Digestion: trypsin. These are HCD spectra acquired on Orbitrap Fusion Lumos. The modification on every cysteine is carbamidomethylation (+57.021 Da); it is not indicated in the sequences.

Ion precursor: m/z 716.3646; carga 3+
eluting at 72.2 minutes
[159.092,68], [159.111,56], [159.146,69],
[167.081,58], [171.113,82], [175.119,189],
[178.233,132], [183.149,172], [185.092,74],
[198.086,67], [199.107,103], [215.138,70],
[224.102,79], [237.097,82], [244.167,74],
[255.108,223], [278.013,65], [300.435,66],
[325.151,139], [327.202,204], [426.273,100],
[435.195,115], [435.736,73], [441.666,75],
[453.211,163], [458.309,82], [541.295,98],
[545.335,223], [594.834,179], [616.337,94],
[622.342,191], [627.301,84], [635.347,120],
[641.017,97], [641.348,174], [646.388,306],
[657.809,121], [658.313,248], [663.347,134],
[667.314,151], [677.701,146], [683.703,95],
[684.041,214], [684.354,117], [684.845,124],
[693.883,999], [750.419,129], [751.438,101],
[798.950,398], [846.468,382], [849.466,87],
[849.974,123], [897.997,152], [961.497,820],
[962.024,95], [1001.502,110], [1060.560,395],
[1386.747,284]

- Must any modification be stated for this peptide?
  Yes, the peptide is modified: phosphorylation on S4.

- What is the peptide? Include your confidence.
  1) GAGS(ph)PTPLPTKVDEATSGLIR: 99%

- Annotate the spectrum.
  y1 +R (175.119) | y4 +GLI (458.309) | y5 +S (545.335) | y6 +T (646.388) | y8 +EA (846.468) | y9 +D (961.497) | y10 +V (1060.560) | y11^2+ +K (594.834) | y13 +PT (1386.747) | y13^2+ (693.883) | y14^2+ +L (750.419) | y15^2+ +P (798.950) | y16^2+ +T (849.466) | y17^2+ +P (897.997) | y19-NH3^2+ (1001.502) | b4-H3PO4 (255.108) | b6-H3PO4 (453.211) | b8-H3PO4 (663.347) | prec-H3PO4^3+ (683.703) | internal GL (171.113) | internal PT (199.107) | internal PTK (327.202) | internal PTKV (426.273) | internal PTKVD (541.295) | prec-H3PO4^3+ iso1 (684.041) | y16^2+ iso1 (849.974)

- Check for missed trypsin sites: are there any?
  1 altogether: after K11.

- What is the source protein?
  BRD4-interacting chromatin-remodeling complex-associated protein (Bicra, F8VPZ9), residues 1424 to 1444.

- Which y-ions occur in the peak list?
  y1, y4, y5, y6, y8, y9, y10, y11, y13, y14, y15, y16 and y17.

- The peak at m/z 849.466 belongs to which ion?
  m/z 849.466 is labelled y16^2+, which refers to the last 16 residues (TPLPTKVDEATSGLIR), charge 2+.